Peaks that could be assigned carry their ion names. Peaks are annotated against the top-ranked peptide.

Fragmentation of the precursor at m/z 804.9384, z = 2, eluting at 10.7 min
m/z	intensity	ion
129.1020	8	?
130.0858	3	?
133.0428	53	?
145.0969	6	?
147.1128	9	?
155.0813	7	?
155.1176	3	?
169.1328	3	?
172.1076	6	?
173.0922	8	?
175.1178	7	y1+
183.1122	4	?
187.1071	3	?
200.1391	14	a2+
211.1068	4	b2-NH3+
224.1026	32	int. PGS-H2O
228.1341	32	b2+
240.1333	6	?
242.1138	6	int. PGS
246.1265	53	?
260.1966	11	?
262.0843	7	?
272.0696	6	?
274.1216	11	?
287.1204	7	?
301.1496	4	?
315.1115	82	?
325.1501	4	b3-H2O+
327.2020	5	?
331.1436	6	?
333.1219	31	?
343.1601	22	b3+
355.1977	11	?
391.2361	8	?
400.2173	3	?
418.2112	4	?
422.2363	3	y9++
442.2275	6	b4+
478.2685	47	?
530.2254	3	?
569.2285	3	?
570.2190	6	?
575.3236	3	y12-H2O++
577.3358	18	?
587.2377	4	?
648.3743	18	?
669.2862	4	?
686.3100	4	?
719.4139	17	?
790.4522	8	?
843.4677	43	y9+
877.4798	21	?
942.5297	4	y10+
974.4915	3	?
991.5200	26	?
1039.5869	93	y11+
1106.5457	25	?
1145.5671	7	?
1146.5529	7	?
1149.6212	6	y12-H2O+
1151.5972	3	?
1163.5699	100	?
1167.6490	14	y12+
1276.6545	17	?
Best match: NLDVQPVPGSGSALVR (confidence 90%)
Calculated monoisotopic mass: 1607.8631 Da
Mass error: -0.5 ppm
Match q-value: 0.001
Order not shown by the fragments: N1-L2, P8-V15

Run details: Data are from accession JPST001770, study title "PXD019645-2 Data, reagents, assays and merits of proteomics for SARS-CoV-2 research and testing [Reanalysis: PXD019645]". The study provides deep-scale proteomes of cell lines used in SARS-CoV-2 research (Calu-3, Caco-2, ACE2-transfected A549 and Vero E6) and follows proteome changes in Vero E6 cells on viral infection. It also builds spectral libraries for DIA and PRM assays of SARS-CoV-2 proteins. The digest was prepared with trypsin. The data come from Orbitrap Fusion Lumos.